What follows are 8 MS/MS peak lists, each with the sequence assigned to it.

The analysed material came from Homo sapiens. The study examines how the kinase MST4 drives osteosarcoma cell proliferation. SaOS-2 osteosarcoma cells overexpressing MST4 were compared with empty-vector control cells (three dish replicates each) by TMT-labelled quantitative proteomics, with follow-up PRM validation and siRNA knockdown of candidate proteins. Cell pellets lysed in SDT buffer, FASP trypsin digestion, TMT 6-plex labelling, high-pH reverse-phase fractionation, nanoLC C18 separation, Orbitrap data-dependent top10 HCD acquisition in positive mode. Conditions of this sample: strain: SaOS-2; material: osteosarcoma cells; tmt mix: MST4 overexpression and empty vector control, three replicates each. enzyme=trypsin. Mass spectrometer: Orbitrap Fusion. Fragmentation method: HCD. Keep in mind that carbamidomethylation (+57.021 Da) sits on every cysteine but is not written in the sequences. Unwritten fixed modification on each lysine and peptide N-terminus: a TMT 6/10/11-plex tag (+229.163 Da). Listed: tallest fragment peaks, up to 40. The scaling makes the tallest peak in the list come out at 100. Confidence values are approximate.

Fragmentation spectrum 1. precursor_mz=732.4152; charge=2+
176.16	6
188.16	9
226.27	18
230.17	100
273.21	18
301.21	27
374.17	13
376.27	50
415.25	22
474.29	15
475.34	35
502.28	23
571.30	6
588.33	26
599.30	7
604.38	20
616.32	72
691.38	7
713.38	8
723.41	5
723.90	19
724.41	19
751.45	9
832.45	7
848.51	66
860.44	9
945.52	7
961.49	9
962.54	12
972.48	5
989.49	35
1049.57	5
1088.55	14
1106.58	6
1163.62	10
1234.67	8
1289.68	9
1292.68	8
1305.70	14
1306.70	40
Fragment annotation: 376.27 y1 | 475.34 y2 | 604.38 y3 | 751.45 y4 | 848.51 y5 | 1049.57 y7 | 1163.62 y8 | 301.21 b1 | 415.25 b2 | 502.28 b3 | 616.32 b4 | 713.38 b5 | 860.44 b6 | 989.49 b7 | 1088.55 b8 | 945.52 y6-NH3 | 599.30 b4-NH3 | 273.21 a1 | 474.29 a3 | 588.33 a4 | 832.45 a6 | 961.49 a7 | 723.41 prec-H2O^2 | 723.90 prec-NH3^2 | 374.17 PFE internal | 230.17 intact tag | 724.41 prec-NH3^2 M+1
Candidate: ANSNPFEVK 0.99
Modified residues: only the fixed ones | Backbone bonds with an ion: 8 of 8 | From protein: Nucleolar protein 14 (NOP14, P78316) | Residues: 27-35 | Taxon: Homo sapiens

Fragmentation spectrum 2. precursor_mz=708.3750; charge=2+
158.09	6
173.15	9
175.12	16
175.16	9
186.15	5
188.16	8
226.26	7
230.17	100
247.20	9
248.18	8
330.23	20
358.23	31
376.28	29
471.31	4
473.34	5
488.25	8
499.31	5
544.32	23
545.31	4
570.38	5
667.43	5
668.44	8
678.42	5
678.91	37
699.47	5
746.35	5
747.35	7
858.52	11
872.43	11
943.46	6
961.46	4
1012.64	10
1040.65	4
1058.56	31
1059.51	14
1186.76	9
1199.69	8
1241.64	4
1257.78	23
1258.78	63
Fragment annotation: 175.12 y1 | 544.32 y5 | 961.46 y9 | 358.23 b1 | 872.43 b6 | 943.46 b7 | 1241.64 b10 | 158.09 y1-NH3 | 330.23 a1 | 230.17 intact tag
Candidate: QPSSQDALQGR 0.99
Modified residues: only the fixed ones | Backbone bonds with an ion: 5 of 10 | From protein: Inactive tyrosine-protein kinase 7 (PTK7, Q13308) | Residues: 37-47 | Taxon: Homo sapiens

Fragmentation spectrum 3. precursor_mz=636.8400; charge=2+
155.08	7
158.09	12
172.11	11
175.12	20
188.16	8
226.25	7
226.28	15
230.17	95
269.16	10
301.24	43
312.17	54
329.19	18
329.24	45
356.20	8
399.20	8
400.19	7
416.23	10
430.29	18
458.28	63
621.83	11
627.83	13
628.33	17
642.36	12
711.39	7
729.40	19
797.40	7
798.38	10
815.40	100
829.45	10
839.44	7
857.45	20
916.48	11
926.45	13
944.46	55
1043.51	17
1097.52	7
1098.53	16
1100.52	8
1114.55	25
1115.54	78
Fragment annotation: 175.12 y1 | 329.19 y3 | 416.23 y4 | 815.40 y8 | 329.24 b1 | 458.28 b2 | 642.36 b4 | 729.40 b5 | 857.45 b6 | 158.09 y1-NH3 | 312.17 y3-NH3 | 399.20 y4-NH3 | 797.40 y8-H2O | 711.39 b5-H2O | 839.44 b6-H2O | 301.24 a1 | 430.29 a2 | 829.45 a6 | 627.83 prec-H2O^2 | 628.33 prec-NH3^2 | 155.08 PG internal | 230.17 intact tag
Candidate: VEPSSQSPGR 0.99
Modified residues: only the fixed ones | Backbone bonds with an ion: 7 of 9 | From protein: ELKS/Rab6-interacting/CAST family member 1 (ERC1, Q8IUD2) | Residues: 11-20 | Taxon: Homo sapiens

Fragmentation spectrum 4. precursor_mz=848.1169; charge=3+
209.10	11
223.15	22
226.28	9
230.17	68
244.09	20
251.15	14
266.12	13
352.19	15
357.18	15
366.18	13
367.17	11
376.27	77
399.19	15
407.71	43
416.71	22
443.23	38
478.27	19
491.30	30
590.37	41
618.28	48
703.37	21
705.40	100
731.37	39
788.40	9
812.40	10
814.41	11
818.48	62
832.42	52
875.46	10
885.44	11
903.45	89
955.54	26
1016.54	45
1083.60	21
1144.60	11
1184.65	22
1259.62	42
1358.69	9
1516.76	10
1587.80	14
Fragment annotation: 376.27 y1 | 491.30 y2 | 590.37 y3 | 705.40 y4 | 818.48 y5 | 955.54 y6 | 478.27 y6^2 | 1083.60 y8 | 1184.65 y9 | 618.28 b4 | 731.37 b5 | 832.42 b6 | 903.45 b7 | 1016.54 b8 | 1144.60 b9 | 1259.62 b10 | 1358.69 b11 | 1516.76 b13 | 1587.80 b14 | 814.41 b6-H2O | 885.44 b7-H2O | 703.37 a5 | 875.46 a7 | 209.10 AH internal | 223.15 HI-CO internal | 244.09 QD internal | 251.15 HI internal | 266.12 GAH internal | 357.18 IQD internal | 367.17 TGAH internal | 230.17 intact tag
Candidate: GGCNITAIQDVTGAHIDVDK 0.99
Modified residues: only the fixed ones | Backbone bonds with an ion: 16 of 19 | From protein: Ankyrin repeat and KH domain-containing protein 1 (ANKHD1, Q8IWZ3) | Residues: 1714-1733 | Taxon: Homo sapiens

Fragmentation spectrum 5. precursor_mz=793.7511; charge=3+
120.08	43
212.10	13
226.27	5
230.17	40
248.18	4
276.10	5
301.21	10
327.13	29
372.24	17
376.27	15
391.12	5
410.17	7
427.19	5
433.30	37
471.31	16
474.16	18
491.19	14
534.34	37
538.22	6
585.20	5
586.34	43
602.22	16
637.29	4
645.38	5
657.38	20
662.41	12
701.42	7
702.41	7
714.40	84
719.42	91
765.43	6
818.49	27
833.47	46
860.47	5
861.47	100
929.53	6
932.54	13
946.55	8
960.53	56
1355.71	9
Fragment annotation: 376.27 y1 | 433.30 y2 | 534.34 y3 | 662.41 y4 | 719.42 y5 | 818.49 y6 | 946.55 y7 | 301.21 b1 | 372.24 b2 | 471.31 b3 | 586.34 b4 | 657.38 b5 | 714.40 b6 | 861.47 b7 | 960.53 b8 | 645.38 y4-NH3 | 929.53 y7-NH3 | 1355.71 y11-CH4SO | 833.47 a7 | 932.54 a8 | 212.10 PN internal | 276.10 M[+15.9949]Q internal | 327.13 PND internal | 391.12 DM[+15.9949]Q internal | 474.16 PNDM[+15.9949] internal | 602.22 PNDM[+15.9949]Q internal | 120.08 immonium F | 230.17 intact tag
Candidate: AAVDAGFVPNDM[+15.9949]QVGQTGK 0.99
Modified residues: oxidation on M12 | Backbone bonds with an ion: 15 of 18 | From protein: Electron transfer flavoprotein subunit alpha, mitochondrial (ETFA, P13804) | Residues: 250-268 | Taxon: Homo sapiens

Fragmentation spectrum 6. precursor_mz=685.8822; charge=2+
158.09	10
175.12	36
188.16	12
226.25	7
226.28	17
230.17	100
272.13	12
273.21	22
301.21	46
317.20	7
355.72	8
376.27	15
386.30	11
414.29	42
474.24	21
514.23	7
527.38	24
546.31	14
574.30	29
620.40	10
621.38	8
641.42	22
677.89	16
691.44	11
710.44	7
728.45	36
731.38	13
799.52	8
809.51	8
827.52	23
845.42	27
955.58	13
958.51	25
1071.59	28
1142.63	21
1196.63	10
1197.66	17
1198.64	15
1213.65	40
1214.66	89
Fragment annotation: 376.27 y1 | 621.38 y4 | 474.24 b2 | 230.17 intact tag
Candidate: EDIYSSAK 0.90
Modified residues: only the fixed ones | Backbone bonds with an ion: 3 of 7 | From protein: Estradiol 17-beta-dehydrogenase 11 (HSD17B11, Q8NBQ5) | Residues: 98-105 | Taxon: Homo sapiens

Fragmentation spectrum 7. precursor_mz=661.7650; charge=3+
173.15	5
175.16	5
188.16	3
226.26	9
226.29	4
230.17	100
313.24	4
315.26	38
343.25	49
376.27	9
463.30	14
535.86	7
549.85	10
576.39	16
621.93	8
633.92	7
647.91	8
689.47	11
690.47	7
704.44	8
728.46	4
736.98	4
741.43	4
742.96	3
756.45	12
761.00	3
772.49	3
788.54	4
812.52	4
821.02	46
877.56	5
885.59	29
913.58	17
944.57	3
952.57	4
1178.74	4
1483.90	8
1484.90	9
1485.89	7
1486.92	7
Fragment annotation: 376.27 y1 | 463.30 y2 | 576.39 y3 | 689.47 y4 | 788.54 y5 | 885.59 y6 | 621.93 y7^2 | 736.98 y9^2 | 772.49 y10^2 | 821.02 y11^2 | 343.25 b1 | 741.43 b5 | 549.85 b6^2 | 647.91 b8^2 | 704.44 b9^2 | 761.00 b10^2 | 728.46 y9-NH3^2 | 315.26 a1 | 756.45 PATEK internal | 230.17 intact tag
Candidate: LPATEKPVLLSK 0.99
Modified residues: only the fixed ones | Backbone bonds with an ion: 10 of 11 | From protein: Hypoxia up-regulated protein 1 (HYOU1, Q9Y4L1) | Residues: 878-889 | Taxon: Homo sapiens

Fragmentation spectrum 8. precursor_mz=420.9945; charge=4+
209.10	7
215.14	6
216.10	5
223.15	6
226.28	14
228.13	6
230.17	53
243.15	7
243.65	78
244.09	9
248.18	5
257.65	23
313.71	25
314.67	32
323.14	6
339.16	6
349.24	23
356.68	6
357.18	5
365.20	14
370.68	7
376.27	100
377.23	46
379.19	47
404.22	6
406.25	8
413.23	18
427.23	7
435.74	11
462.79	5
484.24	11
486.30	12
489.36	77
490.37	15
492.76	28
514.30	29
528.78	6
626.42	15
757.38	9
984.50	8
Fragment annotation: 376.27 y1 | 489.36 y2 | 626.42 y3 | 313.71 y3^2 | 406.25 y5^2 | 462.79 y6^2 | 377.23 b1 | 514.30 b2 | 257.65 b2^2 | 314.67 b3^2 | 757.38 b4 | 379.19 b4^2 | 435.74 b5^2 | 984.50 b6 | 492.76 b6^2 | 370.68 b4-NH3^2 | 427.23 b5-NH3^2 | 484.24 b6-NH3^2 | 349.24 a1 | 486.30 a2 | 209.10 AH internal | 216.10 NE-CO internal | 228.13 LN internal | 244.09 NE internal | 323.14 NAH internal | 230.17 intact tag
Candidate: FHNELNAHIK 0.99
Modified residues: only the fixed ones | Backbone bonds with an ion: 9 of 9 | From protein: Nucleoprotein TPR (TPR, P12270) | Residues: 275-284 | Taxon: Homo sapiens